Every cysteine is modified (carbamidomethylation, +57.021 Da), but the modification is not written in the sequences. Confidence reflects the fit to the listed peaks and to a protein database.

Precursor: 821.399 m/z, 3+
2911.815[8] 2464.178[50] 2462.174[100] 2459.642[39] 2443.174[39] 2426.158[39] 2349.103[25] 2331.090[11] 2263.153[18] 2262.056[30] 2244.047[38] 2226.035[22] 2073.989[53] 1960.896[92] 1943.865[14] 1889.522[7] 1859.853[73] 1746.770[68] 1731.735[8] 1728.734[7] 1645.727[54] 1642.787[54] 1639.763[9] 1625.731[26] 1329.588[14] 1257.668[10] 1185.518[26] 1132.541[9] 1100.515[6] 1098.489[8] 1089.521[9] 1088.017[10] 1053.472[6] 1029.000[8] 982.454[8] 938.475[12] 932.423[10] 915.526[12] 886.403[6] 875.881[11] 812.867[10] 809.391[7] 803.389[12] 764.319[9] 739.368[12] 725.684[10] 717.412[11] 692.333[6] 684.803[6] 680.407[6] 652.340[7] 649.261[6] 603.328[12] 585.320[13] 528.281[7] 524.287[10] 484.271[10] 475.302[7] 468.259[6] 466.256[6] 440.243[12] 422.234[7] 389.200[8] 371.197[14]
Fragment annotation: 1329.588 = y10 | 1645.727 = y13 | 1746.770 = y14 | 1859.853 = y15 | 1960.896 = y16 | 2073.989 = y17 | 1088.017 = y18++ | 725.684 = y18+++ | 2262.056 = y19 | 2349.103 = y20 | 389.200 = b4 | 603.328 = b6 | 1728.734 = y14-H2O | 1943.865 = y16-NH3 | 2244.047 = y19-H2O | 2331.090 = y20-H2O | 371.197 = b4-H2O | 484.271 = b5-H2O | 585.320 = b6-H2O | 809.391 = b15-NH3++ | 2462.174 = precursor
Rank 1: LSSTLTLTSTQYNSHKEYTCK (confidence 0.90)
PTMs: only the fixed ones
Formula: C105H168N28O38S
Calculated monoisotopic mass: 2461.1795 Da
Explained intensity: 53%
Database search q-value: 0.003
Measured neutral mass: 2461.175 Da
Peptide ends: one end was not made by the enzyme

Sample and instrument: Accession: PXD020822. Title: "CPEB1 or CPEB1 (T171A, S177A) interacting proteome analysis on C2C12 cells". In terms of species, the sample is from Mus musculus. Conditions of this sample: strain: C2C12; material: myoblast cells; treatment: mVenus antibody immunoprecipitation; time: 48 hours after transfection; medium: DMEM with 10% fetal bovine serum. Cleavage enzyme: trypsin. The instrument in this experiment was timsTOF Pro.